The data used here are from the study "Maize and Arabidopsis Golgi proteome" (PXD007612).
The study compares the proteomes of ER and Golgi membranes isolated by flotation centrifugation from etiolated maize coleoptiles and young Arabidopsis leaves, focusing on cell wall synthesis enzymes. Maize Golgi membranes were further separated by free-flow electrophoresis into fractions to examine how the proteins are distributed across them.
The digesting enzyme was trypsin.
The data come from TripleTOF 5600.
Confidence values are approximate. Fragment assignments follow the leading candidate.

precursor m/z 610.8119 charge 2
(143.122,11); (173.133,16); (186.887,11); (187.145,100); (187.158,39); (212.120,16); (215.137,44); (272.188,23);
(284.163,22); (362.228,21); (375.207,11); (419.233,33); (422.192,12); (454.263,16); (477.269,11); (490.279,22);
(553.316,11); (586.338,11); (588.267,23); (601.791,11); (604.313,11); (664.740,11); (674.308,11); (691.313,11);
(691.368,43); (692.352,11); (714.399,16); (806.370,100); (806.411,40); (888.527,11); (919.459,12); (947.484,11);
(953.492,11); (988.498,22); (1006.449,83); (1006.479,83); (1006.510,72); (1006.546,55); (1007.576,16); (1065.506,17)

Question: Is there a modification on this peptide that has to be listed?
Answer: None to report.

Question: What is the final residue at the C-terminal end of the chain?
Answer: That is lysine (K).

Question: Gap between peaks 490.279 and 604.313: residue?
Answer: The gap is 114.034, which matches asparagine (N), residue mass 114.043.

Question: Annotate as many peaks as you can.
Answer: 187.145 = a2; 215.137 = b2; 284.163 = b3-H2O; 419.233 = y4; 490.279 = y5; 601.791 = precursor-H2O++; 604.313 = y6; 674.308 = y7-NH3; 691.313 = y7; 806.370 = y8; 919.459 = y9; 988.498 = y10-H2O; 1006.479 = y10

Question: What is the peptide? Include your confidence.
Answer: TISIDSNAGNTK
Confidence in the match: 99%

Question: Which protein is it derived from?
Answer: Ras-related protein RGP2 (A0A804QPK3, Zea mays), residues 278 to 289; number of other genes with the same peptide: 3.

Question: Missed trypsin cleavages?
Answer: No missed sites.

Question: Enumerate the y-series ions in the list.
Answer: y4, y5, y6, y7, y8, y9 and y10.

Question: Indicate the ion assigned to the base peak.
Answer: The ion y8 gives the peak at m/z 806.370; it corresponds to the last 8 residues (DSNAGNTK), charge 1+.